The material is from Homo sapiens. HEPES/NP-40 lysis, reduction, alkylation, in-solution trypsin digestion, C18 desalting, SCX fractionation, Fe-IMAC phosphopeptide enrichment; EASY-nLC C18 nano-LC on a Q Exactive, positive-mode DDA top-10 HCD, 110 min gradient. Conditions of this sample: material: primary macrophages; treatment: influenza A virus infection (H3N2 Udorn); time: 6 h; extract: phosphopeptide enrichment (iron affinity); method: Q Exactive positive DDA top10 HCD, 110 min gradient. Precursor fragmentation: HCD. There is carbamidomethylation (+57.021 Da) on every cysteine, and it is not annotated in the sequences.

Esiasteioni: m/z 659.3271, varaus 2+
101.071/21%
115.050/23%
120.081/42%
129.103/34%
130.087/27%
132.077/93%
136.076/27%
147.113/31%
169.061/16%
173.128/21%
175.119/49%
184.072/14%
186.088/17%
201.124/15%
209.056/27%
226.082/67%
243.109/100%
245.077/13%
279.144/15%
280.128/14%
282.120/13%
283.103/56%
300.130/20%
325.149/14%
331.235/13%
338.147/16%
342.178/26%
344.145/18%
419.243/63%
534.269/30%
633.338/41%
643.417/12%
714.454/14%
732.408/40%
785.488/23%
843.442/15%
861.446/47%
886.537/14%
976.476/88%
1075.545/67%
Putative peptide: NQVDEVVDIMR
Chance of being right: 0.99
Other candidates: none found
Modified residues: none
Molecular formula: C54H92N16O20S
Precursor mass error: +0.1 ppm
Matched intensity: 54%
Bonds covered: 8 of 10
Species: Homo sapiens
Neutral mass: 1316.640 Da
Assignments: 101.071 (immonium Q), 175.119 (y1+), 226.082 (b2-NH3+), 243.109 (b2+), 245.077 (int(DE)), 325.149 (b3-NH3+), 342.178 (b3+), 344.145 (int(VDE)), 419.243 (y3+), 534.269 (y4+), 633.338 (y5+), 732.408 (y6+), 843.442 (y7-H2O+), 861.446 (y7+), 976.476 (y8+), 1075.545 (y9+)